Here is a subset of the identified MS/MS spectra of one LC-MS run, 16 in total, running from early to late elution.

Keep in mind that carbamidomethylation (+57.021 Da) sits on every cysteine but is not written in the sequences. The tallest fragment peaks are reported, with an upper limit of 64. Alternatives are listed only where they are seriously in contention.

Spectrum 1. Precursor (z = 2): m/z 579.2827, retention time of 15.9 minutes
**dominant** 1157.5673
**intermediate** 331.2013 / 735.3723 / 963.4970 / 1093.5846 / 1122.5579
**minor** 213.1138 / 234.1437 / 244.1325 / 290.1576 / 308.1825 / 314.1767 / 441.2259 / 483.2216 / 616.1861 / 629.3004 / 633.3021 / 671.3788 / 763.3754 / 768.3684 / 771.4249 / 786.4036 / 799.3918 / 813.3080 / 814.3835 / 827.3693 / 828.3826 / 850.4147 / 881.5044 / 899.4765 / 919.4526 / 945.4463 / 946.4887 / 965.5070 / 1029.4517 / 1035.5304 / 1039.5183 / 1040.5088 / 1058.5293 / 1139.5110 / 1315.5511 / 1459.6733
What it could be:
- GHLDKM[+15.9949]EPSK (confidence 0.90)
Modified residues: oxidation on M6 | Error: -3.3 ppm | Share of listed intensity explained: 56%
Peaks accounted for:
1157.5673  precursor
735.3723  y6
963.4970  y8
331.2013  y3
786.4036  y7-CH4SO
671.3788  y6-CH4SO
234.1437  y2
763.3754  b7-CH4SO
290.1576  b3-H2O
314.1767  y3-NH3
827.3693  b7

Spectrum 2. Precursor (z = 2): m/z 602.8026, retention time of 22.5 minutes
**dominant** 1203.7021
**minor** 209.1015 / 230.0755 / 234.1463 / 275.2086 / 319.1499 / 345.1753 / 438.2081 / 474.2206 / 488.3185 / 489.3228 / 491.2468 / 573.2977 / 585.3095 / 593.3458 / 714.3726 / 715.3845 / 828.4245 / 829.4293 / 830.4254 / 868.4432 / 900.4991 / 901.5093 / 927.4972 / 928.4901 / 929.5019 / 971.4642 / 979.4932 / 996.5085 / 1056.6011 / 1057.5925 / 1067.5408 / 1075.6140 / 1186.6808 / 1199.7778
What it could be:
- HAQTYIQESK (confidence 0.90)
Modified residues: none | Error: +1.9 ppm | Share of listed intensity explained: 13% | Protein match: ATP synthase subunit d, mitochondrial (atp5pd.S, Q6NTS1)
Peaks accounted for:
996.5085  y8
209.1015  b2
1067.5408  y9
234.1463  y2
868.4432  y7
319.1499  b3-H2O
971.4642  b8
345.1753  y3-H2O
491.2468  y4
474.2206  y4-NH3
438.2081  b4

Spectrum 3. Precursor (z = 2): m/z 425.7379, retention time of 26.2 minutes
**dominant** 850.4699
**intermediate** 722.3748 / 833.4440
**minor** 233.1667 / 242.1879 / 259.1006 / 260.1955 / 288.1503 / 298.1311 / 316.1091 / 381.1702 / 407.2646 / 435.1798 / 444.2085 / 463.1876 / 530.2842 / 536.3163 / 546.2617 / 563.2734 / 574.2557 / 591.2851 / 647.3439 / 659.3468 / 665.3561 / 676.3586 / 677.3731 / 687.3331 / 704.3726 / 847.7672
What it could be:
- KGEEFIK (confidence 0.99)
Modified residues: none | Error: +1.9 ppm | Share of listed intensity explained: 75%
Peaks accounted for:
850.4699  precursor
722.3748  y6
704.3726  b6
463.1876  int GEEF
591.2851  b5
574.2557  b5-NH3
407.2646  y3
444.2085  b4
687.3331  b6-NH3
665.3561  y5
260.1955  y2
536.3163  y4
647.3439  y5-H2O
242.1879  y2-H2O

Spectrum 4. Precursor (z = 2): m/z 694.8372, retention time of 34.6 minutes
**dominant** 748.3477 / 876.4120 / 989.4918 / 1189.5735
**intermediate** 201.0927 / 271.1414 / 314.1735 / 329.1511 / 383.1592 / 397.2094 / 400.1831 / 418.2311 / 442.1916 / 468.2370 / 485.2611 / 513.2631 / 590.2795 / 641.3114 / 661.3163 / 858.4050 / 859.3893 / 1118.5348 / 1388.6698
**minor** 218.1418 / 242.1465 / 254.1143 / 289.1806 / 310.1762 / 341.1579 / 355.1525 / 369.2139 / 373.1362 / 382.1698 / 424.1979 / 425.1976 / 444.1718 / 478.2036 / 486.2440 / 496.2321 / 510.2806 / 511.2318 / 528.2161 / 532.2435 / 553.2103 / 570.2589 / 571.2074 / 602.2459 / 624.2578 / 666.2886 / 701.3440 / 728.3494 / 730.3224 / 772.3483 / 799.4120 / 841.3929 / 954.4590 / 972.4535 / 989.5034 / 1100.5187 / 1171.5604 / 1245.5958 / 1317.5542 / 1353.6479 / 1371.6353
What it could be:
- AQAELQSAGDEAAK (confidence 0.99)
Modified residues: none | Error: +1.4 ppm | Share of listed intensity explained: 67%
Peaks accounted for:
748.3477  y8
1189.5735  y12
989.4918  y10
876.4120  y9
859.3893  y9-NH3
1118.5348  y11
271.1414  b3
661.3163  y7
590.2795  y6
418.2311  y4
400.1831  b4
513.2631  b5
1388.6698  precursor
314.1735  int AEL
383.1592  b4-NH3
858.4050  y9-H2O
486.2440  y10-H2O(2+)
373.1362  int AGDE
1100.5187  y11-H2O
1171.5604  y12-H2O
254.1143  b3-NH3
382.1698  b4-H2O

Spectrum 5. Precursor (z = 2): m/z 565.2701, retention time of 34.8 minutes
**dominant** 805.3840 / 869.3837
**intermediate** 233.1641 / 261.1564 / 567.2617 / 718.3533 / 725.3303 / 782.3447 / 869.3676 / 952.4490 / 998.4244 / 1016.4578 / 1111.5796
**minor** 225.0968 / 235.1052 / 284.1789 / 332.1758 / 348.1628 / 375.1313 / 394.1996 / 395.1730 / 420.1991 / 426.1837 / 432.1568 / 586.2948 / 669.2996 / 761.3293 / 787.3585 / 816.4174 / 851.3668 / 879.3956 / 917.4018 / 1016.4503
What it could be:
- LFSGGTM[+15.9949]ASSR (confidence 0.99)
Modified residues: oxidation on M7 | Error: +2.0 ppm | Share of listed intensity explained: 73% | Protein match: Mitochondrial dicarboxylate carrier (XELAEV_18043757mg, A0A974H351)
Peaks accounted for:
869.3837  y9
805.3840  y9-CH4SO
233.1641  a2
782.3447  y8
718.3533  y8-CH4SO
998.4244  y10-H2O
567.2617  y5
261.1564  b2
725.3303  y7
952.4490  y10-CH4SO
426.1837  y9-H2O(2+)
851.3668  y9-H2O
1016.4503  y10

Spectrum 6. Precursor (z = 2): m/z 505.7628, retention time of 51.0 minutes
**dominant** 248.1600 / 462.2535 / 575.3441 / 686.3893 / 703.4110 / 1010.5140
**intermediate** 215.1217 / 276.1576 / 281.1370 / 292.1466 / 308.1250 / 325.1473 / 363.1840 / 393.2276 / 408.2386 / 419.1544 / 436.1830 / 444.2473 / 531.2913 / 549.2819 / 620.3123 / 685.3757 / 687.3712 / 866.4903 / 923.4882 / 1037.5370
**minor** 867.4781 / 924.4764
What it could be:
- SGYQLVDTK (confidence 0.99)
Modified residues: none | Error: +3.0 ppm | Share of listed intensity explained: 60%
Peaks accounted for:
575.3441  y5
703.4110  y6
248.1600  y2
1010.5140  precursor
462.2535  y4
436.1830  b4
308.1250  b3
923.4882  y8
363.1840  y3
419.1544  b4-NH3
685.3757  y6-H2O
444.2473  y4-H2O

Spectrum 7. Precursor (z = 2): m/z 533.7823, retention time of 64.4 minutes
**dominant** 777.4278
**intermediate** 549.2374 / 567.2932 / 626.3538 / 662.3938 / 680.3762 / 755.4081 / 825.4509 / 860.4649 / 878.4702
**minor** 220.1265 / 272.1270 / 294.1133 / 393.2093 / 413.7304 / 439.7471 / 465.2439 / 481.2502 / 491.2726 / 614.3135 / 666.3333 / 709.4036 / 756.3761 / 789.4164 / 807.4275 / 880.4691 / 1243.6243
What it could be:
- TSTPISSFAR (confidence 0.90)
Modified residues: none | Error: +4.3 ppm | Share of listed intensity explained: 62% | Protein match: Ubinuclein-2 (ubn2.L, A0A974D4G4)
Peaks accounted for:
777.4278  y7
567.2932  y5
860.4649  y8-H2O
680.3762  y6
878.4702  y8
439.7471  y8(2+)
272.1270  b3-H2O

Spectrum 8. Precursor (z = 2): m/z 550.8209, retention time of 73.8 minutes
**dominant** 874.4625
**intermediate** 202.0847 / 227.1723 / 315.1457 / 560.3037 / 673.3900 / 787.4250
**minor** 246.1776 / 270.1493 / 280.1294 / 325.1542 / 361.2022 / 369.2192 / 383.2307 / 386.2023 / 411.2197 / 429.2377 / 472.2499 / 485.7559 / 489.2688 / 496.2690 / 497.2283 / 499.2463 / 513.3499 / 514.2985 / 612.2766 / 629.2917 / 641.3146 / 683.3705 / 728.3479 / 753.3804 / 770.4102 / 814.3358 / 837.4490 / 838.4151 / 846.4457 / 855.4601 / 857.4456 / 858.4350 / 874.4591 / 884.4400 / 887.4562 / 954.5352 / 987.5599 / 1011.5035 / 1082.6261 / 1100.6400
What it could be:
- LLSNIAQDVK (confidence 0.99)
Modified residues: none | Error: +3.2 ppm | Share of listed intensity explained: 66%
Peaks accounted for:
874.4625  y8
560.3037  y5
787.4250  y7
673.3900  y6
227.1723  b2
361.2022  y3
246.1776  y2
987.5599  y9
489.2688  y4
857.4456  y8-NH3
411.2197  b4-NH3
386.2023  int SNIA
837.4490  b8-H2O
855.4601  b8
485.7559  y9-NH3(2+)
770.4102  y7-NH3
954.5352  b9
838.4151  b8-NH3

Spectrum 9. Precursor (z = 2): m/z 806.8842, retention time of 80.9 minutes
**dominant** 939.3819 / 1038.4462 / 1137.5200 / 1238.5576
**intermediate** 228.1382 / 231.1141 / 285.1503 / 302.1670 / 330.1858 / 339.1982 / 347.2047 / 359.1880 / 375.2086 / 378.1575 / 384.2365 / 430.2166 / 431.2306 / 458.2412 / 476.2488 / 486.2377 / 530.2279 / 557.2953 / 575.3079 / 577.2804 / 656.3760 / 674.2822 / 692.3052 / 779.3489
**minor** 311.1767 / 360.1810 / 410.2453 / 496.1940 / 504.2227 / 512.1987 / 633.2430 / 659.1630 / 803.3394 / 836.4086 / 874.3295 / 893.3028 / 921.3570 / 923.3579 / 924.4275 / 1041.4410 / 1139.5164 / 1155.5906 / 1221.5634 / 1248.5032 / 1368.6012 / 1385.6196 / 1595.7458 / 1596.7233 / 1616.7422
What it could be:
- VGAFTVVCSDTEEAK (confidence 0.99)
Modified residues: only the fixed ones | Error: +5.5 ppm | Share of listed intensity explained: 58% | Protein match: Aspartate aminotransferase (got2.S, A0A1L8GFD3)
Peaks accounted for:
1038.4462  y9
939.3819  y8
1238.5576  y11
1137.5200  b11
458.2412  b5-H2O
577.2804  y5
575.3079  b6
692.3052  y6
476.2488  b5
347.2047  a4
228.1382  b3
779.3489  y7
656.3760  b7-H2O
375.2086  b4
921.3570  y8-H2O
1368.6012  y12-NH3
1385.6196  y12

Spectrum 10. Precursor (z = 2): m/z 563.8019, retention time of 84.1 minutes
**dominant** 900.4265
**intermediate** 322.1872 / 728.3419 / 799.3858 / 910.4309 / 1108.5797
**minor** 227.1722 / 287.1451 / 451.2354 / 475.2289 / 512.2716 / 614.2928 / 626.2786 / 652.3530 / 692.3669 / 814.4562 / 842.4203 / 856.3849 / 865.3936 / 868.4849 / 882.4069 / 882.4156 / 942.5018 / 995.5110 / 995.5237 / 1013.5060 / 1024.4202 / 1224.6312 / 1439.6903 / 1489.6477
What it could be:
- LLTANYEFR (confidence 0.99)
Modified residues: none | Error: +6.6 ppm | Share of listed intensity explained: 73%
Peaks accounted for:
900.4265  y7
728.3419  y5
799.3858  y6
322.1872  y2
1013.5060  y8
451.2354  y3
227.1722  b2
614.2928  y4
995.5110  y8-H2O
882.4069  y7-H2O

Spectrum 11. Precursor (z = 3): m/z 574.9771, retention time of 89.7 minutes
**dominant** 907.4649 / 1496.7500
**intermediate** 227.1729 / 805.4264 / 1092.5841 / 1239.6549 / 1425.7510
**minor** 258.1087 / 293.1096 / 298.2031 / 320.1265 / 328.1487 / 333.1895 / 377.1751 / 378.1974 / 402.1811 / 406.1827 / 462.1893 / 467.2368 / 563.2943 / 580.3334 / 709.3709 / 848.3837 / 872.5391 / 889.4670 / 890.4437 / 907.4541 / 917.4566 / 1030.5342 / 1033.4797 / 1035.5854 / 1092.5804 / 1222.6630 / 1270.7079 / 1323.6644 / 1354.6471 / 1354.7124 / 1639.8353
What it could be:
- IIAADFGKPTEIYER (confidence 0.90)
Modified residues: none | Error: +6.2 ppm | Share of listed intensity explained: 48%
Peaks accounted for:
1496.7500  y13
227.1729  b2
1239.6549  y10
805.4264  y14(2+)
258.1087  int AAD
1092.5804  y9
907.4541  y7
467.2368  y3
320.1265  int DFG
709.3709  y5
563.2943  b11-H2O(2+)
890.4437  y7-NH3
1354.6471  y11

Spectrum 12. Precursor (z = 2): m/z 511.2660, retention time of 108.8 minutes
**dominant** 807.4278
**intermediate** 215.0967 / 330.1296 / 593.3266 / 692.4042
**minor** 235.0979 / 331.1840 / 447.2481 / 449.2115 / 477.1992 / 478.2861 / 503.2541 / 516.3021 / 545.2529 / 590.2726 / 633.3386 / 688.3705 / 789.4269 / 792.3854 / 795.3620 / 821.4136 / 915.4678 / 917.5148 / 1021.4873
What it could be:
- DVDVDFLAK (confidence 0.90)
Modified residues: none | Error: +4.6 ppm | Share of listed intensity explained: 64%
Peaks accounted for:
807.4278  y7
593.3266  y5
692.4042  y6
330.1296  b3
477.1992  int DVDF
789.4269  y7-H2O

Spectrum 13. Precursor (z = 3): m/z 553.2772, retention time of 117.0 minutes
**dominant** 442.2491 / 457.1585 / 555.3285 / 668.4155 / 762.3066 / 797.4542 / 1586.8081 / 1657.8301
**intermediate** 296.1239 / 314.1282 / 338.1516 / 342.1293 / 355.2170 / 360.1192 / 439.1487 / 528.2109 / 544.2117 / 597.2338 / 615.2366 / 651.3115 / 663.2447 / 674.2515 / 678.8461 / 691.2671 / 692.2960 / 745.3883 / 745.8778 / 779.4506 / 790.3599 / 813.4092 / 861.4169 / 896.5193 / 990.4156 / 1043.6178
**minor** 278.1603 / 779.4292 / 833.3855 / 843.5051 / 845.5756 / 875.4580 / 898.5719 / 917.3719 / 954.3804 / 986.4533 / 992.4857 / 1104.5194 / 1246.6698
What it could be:
- APDEDSFVELLSHAK (confidence 0.90)
Modified residues: none | Error: +6.2 ppm | Share of listed intensity explained: 68% | Protein match: Peptidyl-tRNA hydrolase 2, mitochondrial (ptrh2.L, A0A1L8HFU3)
Peaks accounted for:
1657.8301  precursor
1586.8081  y14
797.4542  y7
442.2491  y4
555.3285  y5
762.3066  b7
457.1585  int PDED
668.4155  y6
355.2170  y3
691.2671  int PDEDSF
990.4156  b9
615.2366  b6
896.5193  y8
779.4506  y7-H2O
678.8461  y12-H2O(2+)
1043.6178  y9

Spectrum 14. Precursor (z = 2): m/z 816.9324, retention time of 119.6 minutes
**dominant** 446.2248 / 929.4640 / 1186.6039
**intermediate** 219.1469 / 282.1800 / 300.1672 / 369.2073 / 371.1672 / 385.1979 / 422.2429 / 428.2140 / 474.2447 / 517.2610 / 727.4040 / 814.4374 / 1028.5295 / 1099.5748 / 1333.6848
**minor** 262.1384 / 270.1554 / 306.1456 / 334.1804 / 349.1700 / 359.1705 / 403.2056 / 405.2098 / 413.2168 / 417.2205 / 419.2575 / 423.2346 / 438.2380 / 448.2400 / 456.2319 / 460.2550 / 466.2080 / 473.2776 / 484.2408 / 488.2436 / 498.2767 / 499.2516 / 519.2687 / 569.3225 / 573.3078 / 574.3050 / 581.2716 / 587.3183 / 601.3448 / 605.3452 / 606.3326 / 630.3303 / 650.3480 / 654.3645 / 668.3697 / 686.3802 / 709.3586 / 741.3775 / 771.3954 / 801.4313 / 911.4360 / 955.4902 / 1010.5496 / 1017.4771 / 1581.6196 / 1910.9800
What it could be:
- LSVFSAVDSPIAPSDK (confidence 0.99)
Modified residues: none | Error: +5.9 ppm | Share of listed intensity explained: 67%
Peaks accounted for:
446.2248  y4
929.4640  y9
1186.6039  y12
517.2610  y5
1099.5748  y11
727.4040  y7
814.4374  y8
282.1800  b3-H2O
1028.5295  y10
1333.6848  y13
428.2140  y4-H2O
456.2319  y9-H2O(2+)
306.1456  int FSA
349.1700  y3
499.2516  y5-H2O
262.1384  y2
334.1804  int SVF
686.3802  b7-H2O
801.4313  b8-H2O
587.3183  b6-H2O
605.3452  b6
911.4360  y9-H2O

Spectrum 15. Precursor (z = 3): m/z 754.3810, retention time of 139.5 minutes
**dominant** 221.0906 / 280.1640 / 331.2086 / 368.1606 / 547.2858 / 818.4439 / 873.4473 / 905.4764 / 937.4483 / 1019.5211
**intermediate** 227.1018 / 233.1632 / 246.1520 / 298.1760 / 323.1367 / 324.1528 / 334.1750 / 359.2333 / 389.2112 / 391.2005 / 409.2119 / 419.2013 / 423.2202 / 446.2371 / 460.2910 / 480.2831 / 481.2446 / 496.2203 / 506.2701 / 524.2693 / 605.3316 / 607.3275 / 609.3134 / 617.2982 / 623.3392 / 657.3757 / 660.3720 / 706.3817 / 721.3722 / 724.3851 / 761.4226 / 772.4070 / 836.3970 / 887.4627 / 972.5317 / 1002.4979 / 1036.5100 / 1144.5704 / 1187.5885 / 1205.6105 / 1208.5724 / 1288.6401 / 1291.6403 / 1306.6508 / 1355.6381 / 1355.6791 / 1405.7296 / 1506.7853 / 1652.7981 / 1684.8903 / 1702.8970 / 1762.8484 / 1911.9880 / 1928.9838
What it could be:
- GYFIQPTVFGDVTDNM[+15.9949]TIAR (confidence 0.90)
Modified residues: oxidation on M16 | Error: +16.7 ppm | Share of listed intensity explained: 45% | Protein match: aldehyde dehydrogenase (NAD(+)) (aldh2.L, Q6DCT5)
Peaks accounted for:
368.1606  b3
937.4483  y8
873.4473  y8-CH4SO
221.0906  b2
1208.5724  y11
1652.7981  y15
836.3970  y7
1355.6381  y12
657.3757  y6-CH4SO
1306.6508  b12-H2O
617.2982  int PTVFGD
721.3722  y6
1291.6403  y12-CH4SO
460.2910  y4
1144.5704  y11-CH4SO
298.1760  int PTV
481.2446  b4
246.1520  y2
1762.8484  y16-H2O
607.3275  y5
359.2333  y3
609.3134  b5
1036.5100  y9

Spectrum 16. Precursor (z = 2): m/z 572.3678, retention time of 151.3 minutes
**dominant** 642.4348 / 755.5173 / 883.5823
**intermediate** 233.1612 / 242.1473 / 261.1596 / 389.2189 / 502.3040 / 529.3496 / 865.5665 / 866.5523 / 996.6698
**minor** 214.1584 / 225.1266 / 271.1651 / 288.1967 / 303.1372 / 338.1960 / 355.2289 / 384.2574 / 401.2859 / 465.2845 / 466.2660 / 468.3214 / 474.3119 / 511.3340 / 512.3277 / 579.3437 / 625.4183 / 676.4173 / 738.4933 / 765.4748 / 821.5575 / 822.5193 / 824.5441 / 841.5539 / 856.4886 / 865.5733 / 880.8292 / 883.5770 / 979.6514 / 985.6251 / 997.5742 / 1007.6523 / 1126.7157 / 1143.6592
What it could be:
- FLQLIQLLR (confidence 0.99)
Modified residues: none | Error: +3.0 ppm | Share of listed intensity explained: 59% | Protein match: Vitellogenin-A1 (LOC108714181, A0A1L8GLM1)
Peaks accounted for:
755.5173  y6
642.4348  y5
529.3496  y4
233.1612  a2
389.2189  b3
866.5523  y7-NH3
261.1596  b2
502.3040  b4
996.6698  y8
401.2859  y3
512.3277  y4-NH3
384.2574  y3-NH3
468.3214  int LQLI
883.5770  y7
474.3119  a4
738.4933  y6-NH3
511.3340  y4-H2O

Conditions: Species of origin: Xenopus laevis. The sample: material: chromatin immunoprecipitate from sperm nuclei replicated in egg extract; extract: formaldehyde cross-linked chromatin immunoprecipitation, in-gel tryptic digest. The enzyme used for digestion was trypsin. The mass spectrometer used for acquisition was TripleTOF 4600.